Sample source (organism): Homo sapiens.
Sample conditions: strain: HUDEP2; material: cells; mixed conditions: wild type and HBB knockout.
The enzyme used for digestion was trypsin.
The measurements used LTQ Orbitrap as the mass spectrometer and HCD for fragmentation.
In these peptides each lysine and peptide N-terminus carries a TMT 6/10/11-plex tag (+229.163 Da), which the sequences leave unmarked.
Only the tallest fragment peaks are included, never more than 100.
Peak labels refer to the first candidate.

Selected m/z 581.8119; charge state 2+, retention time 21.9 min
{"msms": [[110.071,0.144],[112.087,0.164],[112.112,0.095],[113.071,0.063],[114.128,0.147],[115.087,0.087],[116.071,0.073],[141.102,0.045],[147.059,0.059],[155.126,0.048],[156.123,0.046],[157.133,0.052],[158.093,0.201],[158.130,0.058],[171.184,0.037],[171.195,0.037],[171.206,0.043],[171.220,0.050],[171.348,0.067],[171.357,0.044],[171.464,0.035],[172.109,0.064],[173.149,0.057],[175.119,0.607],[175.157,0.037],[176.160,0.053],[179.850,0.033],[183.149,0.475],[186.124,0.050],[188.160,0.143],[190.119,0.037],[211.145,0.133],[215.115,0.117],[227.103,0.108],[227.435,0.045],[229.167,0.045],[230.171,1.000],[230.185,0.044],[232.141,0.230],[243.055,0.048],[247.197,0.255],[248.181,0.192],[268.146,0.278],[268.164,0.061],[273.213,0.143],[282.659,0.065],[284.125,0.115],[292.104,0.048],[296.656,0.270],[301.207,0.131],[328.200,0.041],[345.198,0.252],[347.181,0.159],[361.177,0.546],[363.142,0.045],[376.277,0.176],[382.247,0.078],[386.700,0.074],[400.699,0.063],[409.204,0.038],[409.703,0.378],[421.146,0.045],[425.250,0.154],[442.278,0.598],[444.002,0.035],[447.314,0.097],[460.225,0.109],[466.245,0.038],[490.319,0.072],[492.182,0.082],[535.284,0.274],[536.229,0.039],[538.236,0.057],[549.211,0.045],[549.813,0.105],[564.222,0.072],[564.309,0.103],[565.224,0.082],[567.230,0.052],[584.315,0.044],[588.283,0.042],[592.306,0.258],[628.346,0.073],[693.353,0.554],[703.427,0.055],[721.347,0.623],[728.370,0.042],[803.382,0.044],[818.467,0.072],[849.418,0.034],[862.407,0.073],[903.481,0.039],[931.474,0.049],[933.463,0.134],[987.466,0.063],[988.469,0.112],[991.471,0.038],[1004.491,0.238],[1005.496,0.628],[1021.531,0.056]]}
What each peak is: 230.171 = cleaved tag, 721.347 = b5, 175.119 = y1, 442.278 = y4, 693.353 = a5, 361.177 = b5^2, 409.703 = b6^2, 535.284 = b3, 296.656 = b4^2, 592.306 = b4, 232.141 = y2, 158.093 = y1-NH3, 112.087 = imm. R-NH3, 425.250 = y4-NH3, 110.071 = imm. H, 273.213 = a1, 301.207 = b1, 215.115 = y2-NH3, 284.125 = internal GEP, 564.309 = a4, 628.346 = y6, 400.699 = b6-H2O^2, 268.164 = internal PIG, 292.104 = internal D[Dehydrated]HG, 421.146 = internal D[Dehydrated]HGE, 328.200 = y3-NH3, 466.245 = b7^2
Sequence: AD[Dehydrated]HGEPIGR
Match confidence: good
Modifications: dehydration on D2; Calculated monoisotopic mass: 1161.6094 Da; Share of listed intensity explained: 51%; Cleavages seen: 7 of 8; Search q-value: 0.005; Precursor neutral mass: 1161.609 Da